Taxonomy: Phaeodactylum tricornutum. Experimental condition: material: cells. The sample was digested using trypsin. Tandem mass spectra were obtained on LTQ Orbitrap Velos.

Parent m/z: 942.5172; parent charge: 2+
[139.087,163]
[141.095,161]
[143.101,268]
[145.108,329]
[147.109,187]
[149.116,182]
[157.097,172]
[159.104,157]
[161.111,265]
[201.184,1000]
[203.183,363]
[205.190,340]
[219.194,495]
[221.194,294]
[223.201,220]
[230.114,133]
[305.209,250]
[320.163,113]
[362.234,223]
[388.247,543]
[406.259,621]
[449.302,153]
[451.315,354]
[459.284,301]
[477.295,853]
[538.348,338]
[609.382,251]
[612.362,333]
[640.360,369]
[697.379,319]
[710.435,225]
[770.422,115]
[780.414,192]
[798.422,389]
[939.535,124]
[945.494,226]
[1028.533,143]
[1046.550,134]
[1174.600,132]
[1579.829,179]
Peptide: [iTRAQ8plex]-TAYGTFTQTASK[iTRAQ8plex] (very high, 99%)
Modified residues: an iTRAQ 8-plex tag on the N-terminus and an iTRAQ 8-plex tag on K12
Chemical formula: C70[13C]14H134N20[15N]2O26
Error: -2.7 ppm
Backbone bonds with an ion: 11 of 11
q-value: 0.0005
Protein's organism: Phaeodactylum tricornutum
Neutral mass: 1883.020 Da
Residues whose order the peaks leave open: none
Fragment annotation:
| m/z | ion |
|---|---|
| 451.315 | y1 |
| 538.348 | y2 |
| 609.382 | y3 |
| 710.435 | y4 |
| 939.535 | y6 |
| 406.259 | b1 |
| 477.295 | b2 |
| 640.360 | b3 |
| 697.379 | b4 |
| 798.422 | b5 |
| 945.494 | b6 |
| 1046.550 | b7 |
| 1174.600 | b8 |
| 459.284 | b2-H2O |
| 780.414 | b5-H2O |
| 1028.533 | b7-H2O |
| 449.302 | a2 |
| 612.362 | a3 |
| 230.114 | int TQ |
| 305.209 | intact tag |